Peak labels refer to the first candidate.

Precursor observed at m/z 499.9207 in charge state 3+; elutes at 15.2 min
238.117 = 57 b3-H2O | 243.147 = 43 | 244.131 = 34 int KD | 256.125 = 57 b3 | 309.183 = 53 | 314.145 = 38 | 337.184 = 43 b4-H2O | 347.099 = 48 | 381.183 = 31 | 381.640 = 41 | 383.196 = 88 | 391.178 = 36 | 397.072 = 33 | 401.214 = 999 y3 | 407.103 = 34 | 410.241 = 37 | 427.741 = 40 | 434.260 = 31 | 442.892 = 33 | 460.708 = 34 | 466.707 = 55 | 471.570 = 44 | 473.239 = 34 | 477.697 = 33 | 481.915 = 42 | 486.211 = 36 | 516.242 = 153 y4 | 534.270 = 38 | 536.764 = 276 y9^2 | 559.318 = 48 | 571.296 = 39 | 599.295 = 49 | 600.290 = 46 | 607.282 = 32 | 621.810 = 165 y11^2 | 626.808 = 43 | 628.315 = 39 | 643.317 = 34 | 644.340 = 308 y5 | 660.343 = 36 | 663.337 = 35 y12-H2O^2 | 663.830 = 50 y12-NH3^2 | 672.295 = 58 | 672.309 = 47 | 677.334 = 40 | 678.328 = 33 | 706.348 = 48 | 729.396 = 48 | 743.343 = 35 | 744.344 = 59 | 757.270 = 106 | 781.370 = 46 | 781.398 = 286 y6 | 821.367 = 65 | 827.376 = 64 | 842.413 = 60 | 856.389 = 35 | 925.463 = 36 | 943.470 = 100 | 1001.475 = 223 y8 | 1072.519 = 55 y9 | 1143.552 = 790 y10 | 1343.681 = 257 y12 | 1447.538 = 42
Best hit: GPTVAAGYHKDPER
Estimated probability: 99%
Next best: -
PTMs: none; Mass error: +2.1 ppm; Bonds covered: 9 of 13; Source protein: Feruloyl-CoA synthetase (CCNA_03446, A0A0H3CBL8); Taxon: Caulobacter vibrioides

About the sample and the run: Sample from Caulobacter vibrioides NA1000. Experimental condition: strain: NA1000; material: whole cells. Cleavage enzyme: trypsin. MS used: timsTOF Pro.